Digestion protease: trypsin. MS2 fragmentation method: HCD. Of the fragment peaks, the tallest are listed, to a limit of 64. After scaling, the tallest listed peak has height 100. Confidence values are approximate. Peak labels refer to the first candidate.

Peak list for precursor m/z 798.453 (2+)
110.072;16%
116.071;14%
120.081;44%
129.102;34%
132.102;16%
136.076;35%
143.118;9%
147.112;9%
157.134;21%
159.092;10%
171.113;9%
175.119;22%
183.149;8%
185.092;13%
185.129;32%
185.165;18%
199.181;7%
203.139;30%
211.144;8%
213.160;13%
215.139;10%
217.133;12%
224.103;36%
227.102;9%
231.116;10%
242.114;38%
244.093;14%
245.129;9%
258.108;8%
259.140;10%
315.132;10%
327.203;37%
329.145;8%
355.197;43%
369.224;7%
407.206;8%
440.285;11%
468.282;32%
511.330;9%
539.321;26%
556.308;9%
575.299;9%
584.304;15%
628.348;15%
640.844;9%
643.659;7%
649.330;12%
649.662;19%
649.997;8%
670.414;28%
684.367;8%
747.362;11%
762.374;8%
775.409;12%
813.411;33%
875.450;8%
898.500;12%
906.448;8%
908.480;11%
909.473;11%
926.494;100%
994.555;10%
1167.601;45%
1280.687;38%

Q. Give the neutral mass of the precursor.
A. In daltons, 1594.891, from (m/z − 1.00728) × 2.

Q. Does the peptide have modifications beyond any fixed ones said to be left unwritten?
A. None.

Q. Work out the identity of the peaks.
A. 132.102 y(1), 203.139 y(2), 670.414 y(7), 556.308 b(5), 684.367 b(6), 813.411 b(7), 407.206 b(7) 2+, 926.494 b(8), 1167.601 b(11), 584.304 b(11) 2+, 1280.687 b(12), 640.844 b(12) 2+, 185.129 y(2)-H2O, 908.480 b(8)-H2O, 909.473 b(8)-NH3, 575.299 b(11)-H2O 2+, 898.500 a(8), 224.103 internal PSG-H2O, 242.114 internal PSG, 315.132 internal NEA, 329.145 internal EAQ, 355.197 internal IPSG, 468.282 internal PSGLL, 539.321 internal PSGLLA

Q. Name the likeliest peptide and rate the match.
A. KLNEAQEIPSGLLAL 99%

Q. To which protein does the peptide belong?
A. Transcobalamin 1 (TCN1, A0A0B4UD87, Leucoraja erinaceus), residues 78 to 92.

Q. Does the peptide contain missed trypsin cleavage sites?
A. Uncut after K1; total 1.

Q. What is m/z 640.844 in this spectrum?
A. m/z 640.844 corresponds to b(12) 2+, i.e. the first 12 residues (KLNEAQEIPSGL), charge 2+.

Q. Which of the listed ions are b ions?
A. b5, b6, b7, b8, b11 and b12.